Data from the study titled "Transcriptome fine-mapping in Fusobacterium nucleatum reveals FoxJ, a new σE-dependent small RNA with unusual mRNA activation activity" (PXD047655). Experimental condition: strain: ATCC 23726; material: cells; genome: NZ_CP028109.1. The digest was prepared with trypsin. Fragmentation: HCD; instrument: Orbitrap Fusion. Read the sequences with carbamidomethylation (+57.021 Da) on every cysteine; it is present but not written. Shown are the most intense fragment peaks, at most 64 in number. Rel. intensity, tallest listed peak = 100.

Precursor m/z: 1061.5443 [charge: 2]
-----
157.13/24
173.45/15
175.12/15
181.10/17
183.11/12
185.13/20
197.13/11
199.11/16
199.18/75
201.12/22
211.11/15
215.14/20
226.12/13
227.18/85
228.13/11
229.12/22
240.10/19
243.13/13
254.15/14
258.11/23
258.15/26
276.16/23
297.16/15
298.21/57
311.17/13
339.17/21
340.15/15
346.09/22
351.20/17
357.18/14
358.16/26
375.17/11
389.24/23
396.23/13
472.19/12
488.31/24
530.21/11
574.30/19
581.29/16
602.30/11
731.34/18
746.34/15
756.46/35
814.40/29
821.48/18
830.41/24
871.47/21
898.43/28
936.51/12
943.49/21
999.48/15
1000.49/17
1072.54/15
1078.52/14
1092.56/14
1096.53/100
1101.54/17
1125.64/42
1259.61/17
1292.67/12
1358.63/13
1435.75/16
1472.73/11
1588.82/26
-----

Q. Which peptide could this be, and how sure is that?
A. KMDNIEVIENN(+0.98)GYIVIEK (confidence 0.98)

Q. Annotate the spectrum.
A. y2-H2O = 258.15, b7 = 830.41, y4 = 488.31, y3 = 389.24, y2 = 276.16, b8 = 943.49, a5 = 574.30, y7 = 821.48, b6 = 731.34, y10-H2O++ = 581.29, b9 = 1072.54, b12 = 1358.63, y11 = 1292.67, y8 = 936.51, b4-NH3 = 472.19, b3 = 375.17, b5 = 602.30

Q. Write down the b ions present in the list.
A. b3, b5, b6, b7, b8, b9 and b12.

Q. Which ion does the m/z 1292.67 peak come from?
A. At m/z 1292.67: y11, corresponding to the last 11 residues (IENNGYIVIEK), charge 1+.